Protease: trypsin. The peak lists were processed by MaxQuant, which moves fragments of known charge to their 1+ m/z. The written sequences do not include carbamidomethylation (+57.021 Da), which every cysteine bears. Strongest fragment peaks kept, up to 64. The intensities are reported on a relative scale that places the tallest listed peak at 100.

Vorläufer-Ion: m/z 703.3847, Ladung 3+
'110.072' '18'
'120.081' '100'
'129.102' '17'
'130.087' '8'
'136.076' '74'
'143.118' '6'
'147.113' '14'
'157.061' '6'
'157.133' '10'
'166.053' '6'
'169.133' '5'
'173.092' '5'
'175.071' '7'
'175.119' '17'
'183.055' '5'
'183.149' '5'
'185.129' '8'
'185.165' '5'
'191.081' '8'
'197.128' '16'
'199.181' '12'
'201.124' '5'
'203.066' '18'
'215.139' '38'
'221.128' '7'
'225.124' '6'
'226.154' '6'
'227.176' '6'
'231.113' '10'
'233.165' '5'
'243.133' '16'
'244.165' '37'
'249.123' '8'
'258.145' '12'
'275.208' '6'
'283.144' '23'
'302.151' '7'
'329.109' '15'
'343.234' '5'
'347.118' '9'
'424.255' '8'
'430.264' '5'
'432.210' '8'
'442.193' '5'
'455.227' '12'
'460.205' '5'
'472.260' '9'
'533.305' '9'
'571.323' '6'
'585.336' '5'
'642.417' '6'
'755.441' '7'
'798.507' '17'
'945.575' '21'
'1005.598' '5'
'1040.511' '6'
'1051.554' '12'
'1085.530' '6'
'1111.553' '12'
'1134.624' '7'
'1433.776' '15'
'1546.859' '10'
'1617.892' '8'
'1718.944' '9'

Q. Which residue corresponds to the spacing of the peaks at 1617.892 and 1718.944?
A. Difference 101.052, in line with threonine (T) (residue mass 101.048).

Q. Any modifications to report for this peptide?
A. No reportable modification.

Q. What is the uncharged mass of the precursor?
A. 2107.132 Da. Working: subtract the proton mass 1.00728 from the m/z, then multiply by 3.

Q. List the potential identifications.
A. ELFTAIAEVEHLLETHKK (very high, 99%)

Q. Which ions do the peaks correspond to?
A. y(1) = 147.11; y(2) = 275.21; y(6) = 755.44; y(9) = 1134.62; y(12) = 1433.78; y(13) = 1546.86; y(14) = 1617.89; y(15) = 1718.94; b(2) = 243.13; y(1)-H2O = 129.10; y(1)-NH3 = 130.09; b(2)-H2O = 225.12; a(2) = 215.14; immonium H = 110.07; immonium F = 120.08

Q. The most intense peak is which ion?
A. The m/z 120.081 peak is immonium F, meaning the immonium ion of phenylalanine.

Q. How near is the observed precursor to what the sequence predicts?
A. The calculated value is m/z 703.3844, and the resulting error is +0.4 ppm.